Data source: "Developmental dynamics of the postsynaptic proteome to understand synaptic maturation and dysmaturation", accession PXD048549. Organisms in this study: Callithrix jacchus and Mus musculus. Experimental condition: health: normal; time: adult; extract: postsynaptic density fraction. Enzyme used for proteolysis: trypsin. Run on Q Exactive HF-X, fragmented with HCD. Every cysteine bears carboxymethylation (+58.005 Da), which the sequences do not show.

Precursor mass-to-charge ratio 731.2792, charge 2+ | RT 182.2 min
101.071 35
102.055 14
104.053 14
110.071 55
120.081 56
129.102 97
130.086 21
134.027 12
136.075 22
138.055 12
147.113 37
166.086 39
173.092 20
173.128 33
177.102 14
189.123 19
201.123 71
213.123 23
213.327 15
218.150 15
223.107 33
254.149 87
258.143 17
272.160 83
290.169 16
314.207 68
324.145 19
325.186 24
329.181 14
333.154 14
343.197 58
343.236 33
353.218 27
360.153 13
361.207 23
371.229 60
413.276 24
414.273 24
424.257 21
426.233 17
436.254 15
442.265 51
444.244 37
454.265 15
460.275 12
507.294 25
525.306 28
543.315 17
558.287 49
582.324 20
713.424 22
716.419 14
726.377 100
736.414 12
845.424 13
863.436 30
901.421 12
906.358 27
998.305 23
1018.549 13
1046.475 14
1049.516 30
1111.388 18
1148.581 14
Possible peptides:
#1 KESESCDCLQGF | very likely, 85%
#2 none of these | long shot, 15%
PTMs: only the fixed ones
Molecular formula: C58H88N14O26S2
Share of listed intensity explained: 13%
Bond coverage: 5 of 11
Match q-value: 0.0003
Cleavage: one end was not made by the enzyme
Residues whose order the peaks leave open: K1-E2, S3-C8
Peak identities:
120.081 → imm F
166.086 → y1+
101.071 → imm Q
223.107 → y2+
998.305 → b8+
1111.388 → b9+
258.143 → b2+
333.154 → y3-H2O+
102.055 → imm E